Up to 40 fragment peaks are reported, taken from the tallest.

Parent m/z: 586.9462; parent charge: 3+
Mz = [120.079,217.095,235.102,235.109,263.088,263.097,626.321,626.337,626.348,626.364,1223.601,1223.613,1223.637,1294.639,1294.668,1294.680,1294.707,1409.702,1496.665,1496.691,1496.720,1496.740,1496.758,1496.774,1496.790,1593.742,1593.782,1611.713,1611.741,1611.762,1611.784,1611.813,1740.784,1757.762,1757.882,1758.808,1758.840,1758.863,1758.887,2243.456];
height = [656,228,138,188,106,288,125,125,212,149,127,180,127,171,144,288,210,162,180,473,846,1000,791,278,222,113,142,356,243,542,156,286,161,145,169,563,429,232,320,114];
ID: FDSDAASPRGEPRAPW
Reliability: probable, 90%
Mods: none; Formula: C77H111N23O25; Calculated monoisotopic mass: 1757.8121 Da; Precursor error: +2.6 ppm; Matched intensity: 30%; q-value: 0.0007; From protein: HLA class I histocompatibility antigen, C alpha chain (HLA-C, P10321); Position in protein: 60-75
Ions assigned:
626.34,y5
1223.64,y11
1294.67,y12 +A
1409.70,y13 +D
1496.72,y14 +S
1611.74,y15 +D
263.10,b2 +FD
1593.74,y15-H2O
235.11,a2
1758.81,precursor
120.08,imm. F

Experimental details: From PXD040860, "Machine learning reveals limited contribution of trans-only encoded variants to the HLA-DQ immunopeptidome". Sample organism: Homo sapiens. Sample details: run type: fraction series; strain: IHW09031; material: HLA-homozygous B lymphoblastoid cells; medium: RPMI with 15% fetal bovine serum and sodium pyruvate; extract: HLA-DQ-bound peptides (SPVL3 antibody affinity eluate); fraction: RP-HPLC fraction 20. Take into account that no protease digestion was applied to these peptides. The mass spectrometer used for acquisition was TripleTOF 5600.